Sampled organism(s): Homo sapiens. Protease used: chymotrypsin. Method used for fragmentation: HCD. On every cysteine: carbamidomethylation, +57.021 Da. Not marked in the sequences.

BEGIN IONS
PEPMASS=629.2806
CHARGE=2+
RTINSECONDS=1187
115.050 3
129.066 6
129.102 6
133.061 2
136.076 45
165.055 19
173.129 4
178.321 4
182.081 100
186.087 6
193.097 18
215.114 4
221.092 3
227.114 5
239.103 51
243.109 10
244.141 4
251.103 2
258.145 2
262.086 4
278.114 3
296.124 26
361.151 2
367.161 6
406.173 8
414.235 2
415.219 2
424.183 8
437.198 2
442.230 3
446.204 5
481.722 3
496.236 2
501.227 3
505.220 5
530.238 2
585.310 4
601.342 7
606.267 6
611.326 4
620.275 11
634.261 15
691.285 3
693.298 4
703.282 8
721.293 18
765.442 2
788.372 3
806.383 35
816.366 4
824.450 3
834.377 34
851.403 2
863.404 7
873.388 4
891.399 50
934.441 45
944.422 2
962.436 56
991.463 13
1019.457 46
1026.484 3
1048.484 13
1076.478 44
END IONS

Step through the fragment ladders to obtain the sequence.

The neutral mass of the precursor (m/z 629.2806, 2+) is 1256.547 Da.

y series | from C-terminus | start H2O + H+ (19.018):
y1 182.081: +163.063 = Y
y2 239.103: +57.022 = G
y3 296.124: +57.021 = G
y4 367.161: +71.037 = A
y5 424.183: +57.022 = G
Last y -> MH+ (whole peptide): 833.37 = residues left unassigned

b series, read from the N-terminus, beginning at a proton (1.007):
b2 244.141: +243.134 = possibly D + K, or R + S (order not shown)
b4 505.220: +261.079 = possibly C(+57.02) + T, or M(+15.99) + N (order not shown)
b5 634.261: +129.041 = E
b6 721.293: +87.032 = S
b7 834.377: +113.084 = L/I
b8 891.399: +57.022 = G
b9 962.436: +71.037 = A
b10 1019.457: +57.021 = G
b11 1076.478: +57.021 = G
Remaining mass between the last b ion and MH+ - H2O: 163.07 = Y

So far the sequence reads [gap 243.134][gap 261.079]ESLGAGGY, with masses in place of the unread parts. L stands for leucine or isoleucine, which have the same mass.

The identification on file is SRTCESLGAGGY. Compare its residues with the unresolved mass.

243.134 = SR (calculated 243.133)
261.079 = TC[Carbamidomethyl] (calculated 261.078)
Peptide mass: 1256.546 Da (calculated).

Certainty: firm
Assignments:
mz,ion
182.081,y1
239.103,y2
296.124,y3
367.161,y4
424.183,y5
244.141,b2
505.220,b4
634.261,b5
721.293,b6
361.151,b6^2
834.377,b7
891.399,b8
446.204,b8^2
962.436,b9
481.722,b9^2
1019.457,b10
1076.478,b11
221.092,y2-H2O
278.114,y3-H2O
227.114,b2-NH3
703.282,b6-H2O
816.366,b7-H2O
873.388,b8-H2O
437.198,b8-H2O^2
944.422,b9-H2O
501.227,b10-H2O^2
606.267,a5
693.298,a6
806.383,a7
863.404,a8
934.441,a9
991.463,a10
1048.484,a11
620.275,p-H2O^2
115.050,internal-GG
129.066,internal-GA
186.087,internal-GAG
243.109,internal-GAGG
258.145,internal-SLG
262.086,internal-TC
136.076,imm. Y